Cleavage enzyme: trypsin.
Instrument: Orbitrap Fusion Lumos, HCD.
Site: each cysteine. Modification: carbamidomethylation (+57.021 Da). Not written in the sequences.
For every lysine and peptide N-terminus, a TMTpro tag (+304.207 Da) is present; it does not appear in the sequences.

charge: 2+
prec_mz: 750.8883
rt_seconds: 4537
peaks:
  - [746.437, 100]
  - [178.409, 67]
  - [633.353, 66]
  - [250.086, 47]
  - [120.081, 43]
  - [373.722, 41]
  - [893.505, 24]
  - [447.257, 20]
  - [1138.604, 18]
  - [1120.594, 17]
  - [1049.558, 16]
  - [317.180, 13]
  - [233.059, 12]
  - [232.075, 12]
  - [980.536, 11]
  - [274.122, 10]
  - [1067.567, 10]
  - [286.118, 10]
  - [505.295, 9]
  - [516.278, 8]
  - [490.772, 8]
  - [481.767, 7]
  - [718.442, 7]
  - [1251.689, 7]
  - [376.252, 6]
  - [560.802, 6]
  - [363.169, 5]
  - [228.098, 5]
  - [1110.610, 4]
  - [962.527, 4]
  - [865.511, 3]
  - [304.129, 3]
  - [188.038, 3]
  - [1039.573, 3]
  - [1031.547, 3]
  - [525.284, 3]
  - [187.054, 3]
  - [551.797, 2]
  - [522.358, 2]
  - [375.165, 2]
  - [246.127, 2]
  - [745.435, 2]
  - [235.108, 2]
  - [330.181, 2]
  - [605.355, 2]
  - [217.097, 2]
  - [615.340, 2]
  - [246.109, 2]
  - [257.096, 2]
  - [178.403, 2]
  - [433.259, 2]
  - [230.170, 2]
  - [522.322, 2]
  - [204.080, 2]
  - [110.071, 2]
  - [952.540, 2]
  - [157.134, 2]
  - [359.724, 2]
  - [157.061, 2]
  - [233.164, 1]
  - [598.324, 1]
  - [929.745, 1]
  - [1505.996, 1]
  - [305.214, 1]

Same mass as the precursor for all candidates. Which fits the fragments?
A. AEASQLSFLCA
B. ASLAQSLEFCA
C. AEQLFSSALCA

The answer is C. Matched ions (b and y): 6 for A, 3 for B and 11 for C.

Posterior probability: 0.99
Peaks accounted for: 250.086 = y2 | 363.169 = y3 | 376.252 = b1 | 505.295 = b2 | 633.353 = b3 | 746.437 = b4 | 893.505 = b5 | 980.536 = b6 | 1067.567 = b7 | 1138.604 = b8 | 1251.689 = b9 | 232.075 = y2-H2O | 615.340 = b3-H2O | 962.527 = b6-H2O | 1049.558 = b7-H2O | 1120.594 = b8-H2O | 605.355 = a3 | 718.442 = a4 | 865.511 = a5 | 952.540 = a6 | 1039.573 = a7 | 1110.610 = a8 | 217.097 = int(FS-H2O) | 228.098 = int(SSA-H2O) | 235.108 = int(FS) | 246.109 = int(SSA) | 246.127 = int(LC-CO) | 274.122 = int(LC) | 120.081 = imm. F | 305.214 = cleaved tag